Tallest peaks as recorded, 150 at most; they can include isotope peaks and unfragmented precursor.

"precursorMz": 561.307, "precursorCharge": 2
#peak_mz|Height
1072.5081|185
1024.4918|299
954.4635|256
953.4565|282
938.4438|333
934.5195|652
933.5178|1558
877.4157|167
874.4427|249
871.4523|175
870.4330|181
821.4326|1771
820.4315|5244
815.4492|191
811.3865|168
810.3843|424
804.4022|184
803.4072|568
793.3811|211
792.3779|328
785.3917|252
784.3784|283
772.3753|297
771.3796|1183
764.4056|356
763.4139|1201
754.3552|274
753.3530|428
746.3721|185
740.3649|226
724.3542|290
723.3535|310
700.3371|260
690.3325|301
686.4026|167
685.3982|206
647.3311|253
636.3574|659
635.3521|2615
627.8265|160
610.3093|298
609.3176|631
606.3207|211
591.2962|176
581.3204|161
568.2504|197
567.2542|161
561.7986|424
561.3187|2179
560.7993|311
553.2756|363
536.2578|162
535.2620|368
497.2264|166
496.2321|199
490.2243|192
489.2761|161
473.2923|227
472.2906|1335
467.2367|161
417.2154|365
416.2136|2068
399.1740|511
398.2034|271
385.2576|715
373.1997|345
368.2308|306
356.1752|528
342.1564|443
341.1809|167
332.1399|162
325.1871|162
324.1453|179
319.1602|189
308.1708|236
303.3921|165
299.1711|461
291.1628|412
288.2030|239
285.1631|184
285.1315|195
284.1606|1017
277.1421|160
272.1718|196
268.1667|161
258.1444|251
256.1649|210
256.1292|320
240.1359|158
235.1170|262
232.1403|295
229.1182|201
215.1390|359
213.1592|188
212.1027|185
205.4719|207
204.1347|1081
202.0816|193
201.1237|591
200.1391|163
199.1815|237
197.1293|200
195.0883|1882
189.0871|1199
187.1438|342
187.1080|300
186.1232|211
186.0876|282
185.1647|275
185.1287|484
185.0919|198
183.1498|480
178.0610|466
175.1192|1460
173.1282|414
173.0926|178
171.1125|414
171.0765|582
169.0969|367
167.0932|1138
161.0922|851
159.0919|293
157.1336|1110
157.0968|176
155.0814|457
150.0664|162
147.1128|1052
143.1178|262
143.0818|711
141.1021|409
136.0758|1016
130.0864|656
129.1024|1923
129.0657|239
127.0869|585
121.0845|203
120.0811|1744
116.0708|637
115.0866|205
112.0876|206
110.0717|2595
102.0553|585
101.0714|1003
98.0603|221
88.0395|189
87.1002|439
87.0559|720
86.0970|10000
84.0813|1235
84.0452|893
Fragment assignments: 175.1192 is y1 +R, 288.2030 is y2 +L, 385.2576 is y3 +P, 472.2906 is y4 +S, 635.3521 is y5 +Y, 763.4139 is y6 +Q, 820.4315 is y7 +G, 933.5178 is y8 +L, 189.0871 is b2 +ST, 368.2308 is y3-NH3, 373.1997 is y6-H2O^2, 803.4072 is y7-NH3, 171.0765 is b2-H2O, 284.1606 is b3-H2O, 341.1809 is b4-H2O, 161.0922 is a2, 143.1178 is LG-CO internal, 157.0968 is SP-CO internal, 171.1125 is LG internal, 185.0919 is SP internal, 186.0876 is GQ internal, 187.1438 is TL-CO internal, 197.1293 is TL-H2O internal, 215.1390 is TL internal, 299.1711 is LGQ internal, 84.0452 is Imm-Q-NH3, 86.0970 is Imm-L/I, 101.0714 is Imm-Q, 112.0876 is Imm-R-NH3, 136.0758 is Imm-Y, 87.1002 is Imm-L/I M+1, 285.1631 is b3-H2O M+1, 473.2923 is y4 M+1, 636.3574 is y5 M+1, 821.4326 is y7 M+1, 934.5195 is y8 M+1
Sequence: STLGQYSPLR
Assignment confidence: very likely
Calculated mass: 1120.5877 Da; Share of listed intensity explained: 45%; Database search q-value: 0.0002; Measured neutral mass: 1120.599 Da

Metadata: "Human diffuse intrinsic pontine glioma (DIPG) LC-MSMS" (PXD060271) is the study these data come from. The sample under study is from Homo sapiens. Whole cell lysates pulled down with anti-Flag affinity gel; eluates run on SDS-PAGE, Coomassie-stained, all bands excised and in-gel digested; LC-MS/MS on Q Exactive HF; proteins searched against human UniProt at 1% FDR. Proteins were cut into peptides with trypsin. These are HCD spectra acquired on Q Exactive HF.